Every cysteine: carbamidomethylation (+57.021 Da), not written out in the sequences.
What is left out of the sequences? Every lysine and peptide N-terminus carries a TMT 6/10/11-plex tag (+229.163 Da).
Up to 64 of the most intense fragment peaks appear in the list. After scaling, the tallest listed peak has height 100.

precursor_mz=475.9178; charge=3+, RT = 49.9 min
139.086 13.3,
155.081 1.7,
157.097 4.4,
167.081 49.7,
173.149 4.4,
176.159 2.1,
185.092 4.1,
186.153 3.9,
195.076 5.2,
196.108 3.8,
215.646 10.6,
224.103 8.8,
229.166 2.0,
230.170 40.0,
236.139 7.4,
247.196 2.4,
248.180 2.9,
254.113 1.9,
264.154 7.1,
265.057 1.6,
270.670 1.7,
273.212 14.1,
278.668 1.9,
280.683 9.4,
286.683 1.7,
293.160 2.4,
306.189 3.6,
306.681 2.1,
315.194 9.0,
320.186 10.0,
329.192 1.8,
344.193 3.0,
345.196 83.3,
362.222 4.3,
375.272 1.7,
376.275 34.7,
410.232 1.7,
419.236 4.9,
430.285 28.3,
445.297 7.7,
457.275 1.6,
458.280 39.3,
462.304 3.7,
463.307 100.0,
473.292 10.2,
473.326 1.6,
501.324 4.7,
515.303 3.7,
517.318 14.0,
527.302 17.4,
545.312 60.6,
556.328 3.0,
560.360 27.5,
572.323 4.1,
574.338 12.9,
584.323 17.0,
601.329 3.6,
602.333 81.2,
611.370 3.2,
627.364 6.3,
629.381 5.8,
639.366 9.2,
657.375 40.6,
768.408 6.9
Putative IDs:
* DISGPS[Phospho]PSK 0.99
Mods: phosphorylation on S6; Chemical formula: C53[13C]8H103N12[15N]2O22P; Error: -0.2 ppm; Share of listed intensity explained: 74%; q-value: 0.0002; Observed mass: 1424.732 Da; Stretches of unproven order: P5-S6
Marked peaks:
155.081  int(GP)
157.097  int(PS-CO)
167.081  int(PS-H2O)
185.092  int(PS)
230.170  intact tag
265.057  int(PS[Phospho])
280.683  y3++
315.194  y4-H3PO4++
345.196  b1
376.275  y1
430.285  a2
445.297  y2-H2O
458.280  b2
463.307  y2
517.318  a3
527.302  b3-H2O
545.312  b3
560.360  y3
574.338  a4
584.323  b4-H2O
602.333  b4
629.381  y4-H3PO4
768.408  b6-H3PO4

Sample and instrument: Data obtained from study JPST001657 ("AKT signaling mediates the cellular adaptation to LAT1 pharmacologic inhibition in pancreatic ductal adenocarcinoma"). The origin of the sample is Homo sapiens. Cell lysates digested, labelled with tandem mass tags, phosphopeptides enriched by immobilized metal affinity chromatography (stepwise elution fractions); LC-MS/MS on a Q Exactive with MS2-based TMT quantitation. The digestion used trypsin. Source instrument: Q Exactive.